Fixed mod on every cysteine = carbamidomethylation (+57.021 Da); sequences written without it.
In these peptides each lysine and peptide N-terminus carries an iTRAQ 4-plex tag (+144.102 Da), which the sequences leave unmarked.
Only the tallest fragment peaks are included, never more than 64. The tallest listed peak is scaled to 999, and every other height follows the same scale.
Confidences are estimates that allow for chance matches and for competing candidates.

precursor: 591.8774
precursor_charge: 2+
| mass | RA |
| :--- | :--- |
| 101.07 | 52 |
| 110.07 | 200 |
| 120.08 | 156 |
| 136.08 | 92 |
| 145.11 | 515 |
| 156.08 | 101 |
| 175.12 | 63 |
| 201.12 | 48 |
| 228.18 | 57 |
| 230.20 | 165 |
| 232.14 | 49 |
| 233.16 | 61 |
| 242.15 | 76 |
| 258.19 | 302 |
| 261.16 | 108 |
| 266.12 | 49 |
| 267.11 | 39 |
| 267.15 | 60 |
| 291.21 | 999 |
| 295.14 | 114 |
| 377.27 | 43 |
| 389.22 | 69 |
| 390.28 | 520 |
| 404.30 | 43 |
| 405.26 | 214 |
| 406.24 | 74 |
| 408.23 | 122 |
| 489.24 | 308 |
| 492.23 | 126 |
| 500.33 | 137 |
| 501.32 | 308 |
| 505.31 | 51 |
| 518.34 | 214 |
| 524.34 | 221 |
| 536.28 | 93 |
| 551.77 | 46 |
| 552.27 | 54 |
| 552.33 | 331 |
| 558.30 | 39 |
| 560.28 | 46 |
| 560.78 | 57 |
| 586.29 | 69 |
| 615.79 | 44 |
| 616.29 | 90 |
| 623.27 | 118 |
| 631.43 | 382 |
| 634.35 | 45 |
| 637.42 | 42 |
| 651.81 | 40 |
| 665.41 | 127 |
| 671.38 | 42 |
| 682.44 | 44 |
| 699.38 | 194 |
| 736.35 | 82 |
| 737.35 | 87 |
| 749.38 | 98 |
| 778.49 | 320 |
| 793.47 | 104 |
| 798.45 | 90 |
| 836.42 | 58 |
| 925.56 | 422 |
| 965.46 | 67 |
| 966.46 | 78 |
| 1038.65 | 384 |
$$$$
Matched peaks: 291.21: y1; 390.28: y2; 518.34: y3; 631.43: y4; 778.49: y5; 925.56: y6; 258.19: b1; 405.26: b2; 552.33: b3; 665.41: b4; 793.47: b5; 500.33: y3-H2O; 501.32: y3-NH3; 230.20: a1; 377.27: a2; 524.34: a3; 637.42: a4; 233.16: int. FL-CO; 242.15: int. LQ; 261.16: int. FL; 267.15: int. FF-CO; 295.14: int. FF; 389.22: int. FLQ; 408.23: int. FFL; 536.28: int. FFLQ; 101.07: imm. Q; 120.08: imm. F; 145.11: cleaved tag
Match: LFFLQVK
ID confidence: 99%
Competing matches: -
Mods: only the fixed ones
Elemental formula: C54[13C]6H95N11[15N]2O11
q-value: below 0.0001
Order taken from the database: none

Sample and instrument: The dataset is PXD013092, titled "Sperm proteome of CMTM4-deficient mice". Organism(s): Mus musculus. Sample details: material: sperm; itraq mix: Cmtm4 knockout and wild type. The peptides come from proteins digested with trypsin. Data were collected on Q Exactive.